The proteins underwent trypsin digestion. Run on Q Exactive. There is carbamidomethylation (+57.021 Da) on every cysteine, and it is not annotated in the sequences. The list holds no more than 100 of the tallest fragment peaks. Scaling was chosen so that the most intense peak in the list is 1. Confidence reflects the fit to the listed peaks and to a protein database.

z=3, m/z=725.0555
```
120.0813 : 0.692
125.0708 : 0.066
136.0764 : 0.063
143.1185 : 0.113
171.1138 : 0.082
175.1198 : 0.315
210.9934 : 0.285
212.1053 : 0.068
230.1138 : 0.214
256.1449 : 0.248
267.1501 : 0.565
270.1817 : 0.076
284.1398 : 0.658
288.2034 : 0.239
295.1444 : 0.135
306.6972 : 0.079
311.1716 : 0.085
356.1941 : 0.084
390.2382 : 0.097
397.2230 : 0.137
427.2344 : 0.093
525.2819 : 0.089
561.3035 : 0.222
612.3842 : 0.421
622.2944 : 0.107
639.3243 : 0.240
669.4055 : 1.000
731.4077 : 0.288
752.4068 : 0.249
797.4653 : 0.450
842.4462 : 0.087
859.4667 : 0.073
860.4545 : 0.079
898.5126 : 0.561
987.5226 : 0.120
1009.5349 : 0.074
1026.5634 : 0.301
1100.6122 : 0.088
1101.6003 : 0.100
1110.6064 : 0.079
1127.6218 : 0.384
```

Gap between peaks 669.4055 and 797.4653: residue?
The step is 128.0598; glutamine (Q) has residue mass 128.0586 and matches it.

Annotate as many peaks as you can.
y1 +R (175.12), y2 +L (288.20), y5 +PNI (612.38), y5^2+ (306.70), y6 +G (669.41), y7 +Q (797.47), y8 +T (898.51), y9 +Q (1026.56), y10 +T (1127.62), b2 +FF (295.14), a2 (267.15), int(PN) (212.11), int(TQ) (230.11), int(PW-CO) (256.14), int(PW) (284.14), int(IQN) (356.19), int(PWI) (397.22), int(PWIQ) (525.28), int(PWIQN) (639.32), int(PWIQNI) (752.41), imm F (120.08)

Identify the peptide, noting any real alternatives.
FFPWIQNITQTQGPNILR
Estimated confidence: very strong, 99%
Next best: none

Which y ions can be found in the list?
y1, y2, y5, y6, y7, y8, y9 and y10.

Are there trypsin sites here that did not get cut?
No missed sites.